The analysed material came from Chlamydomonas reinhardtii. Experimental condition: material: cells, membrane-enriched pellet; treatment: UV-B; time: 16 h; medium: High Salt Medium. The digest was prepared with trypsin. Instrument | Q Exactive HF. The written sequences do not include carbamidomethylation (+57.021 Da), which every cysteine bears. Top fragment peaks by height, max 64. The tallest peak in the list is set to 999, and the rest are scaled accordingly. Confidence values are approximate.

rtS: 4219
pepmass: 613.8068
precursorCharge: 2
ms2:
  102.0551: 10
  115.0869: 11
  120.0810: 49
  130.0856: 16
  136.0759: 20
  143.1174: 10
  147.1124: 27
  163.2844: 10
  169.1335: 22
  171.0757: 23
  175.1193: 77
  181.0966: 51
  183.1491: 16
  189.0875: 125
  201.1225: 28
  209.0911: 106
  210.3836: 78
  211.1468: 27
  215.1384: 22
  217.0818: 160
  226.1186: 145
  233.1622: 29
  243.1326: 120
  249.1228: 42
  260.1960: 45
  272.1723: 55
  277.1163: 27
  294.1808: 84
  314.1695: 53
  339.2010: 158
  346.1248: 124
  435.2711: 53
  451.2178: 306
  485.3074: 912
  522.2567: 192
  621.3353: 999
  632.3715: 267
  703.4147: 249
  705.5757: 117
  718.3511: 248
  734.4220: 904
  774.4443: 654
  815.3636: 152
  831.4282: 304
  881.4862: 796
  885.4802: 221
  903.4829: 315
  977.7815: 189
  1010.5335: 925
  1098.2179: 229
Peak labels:
- 621.3353: y5
- 1010.5335: y8
- 734.4220: y6
- 881.4862: y7
- 217.0818: b2
- 189.0875: a2
- 346.1248: b3
- 175.1193: y1
- 435.2711: y3
- 120.0810: immonium F
- 249.1228: internal EF-CO
- 277.1163: internal EF
- 102.0551: immonium E
Match: SEEFLGEFLR, 99%
PTMs: none
Calculated mass: 1225.5979 Da
Intensity explained: 44%
Backbone bonds with an ion: 6 of 9
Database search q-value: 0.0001
Protein match: NADP-dependent oxidoreductase domain-containing protein (CHLRE_06g294450v5, A0A2K3DQI7)
Precursor neutral mass: 1225.599 Da
Residues the ladder does not order: S1-E2, G6-E7, F8-L9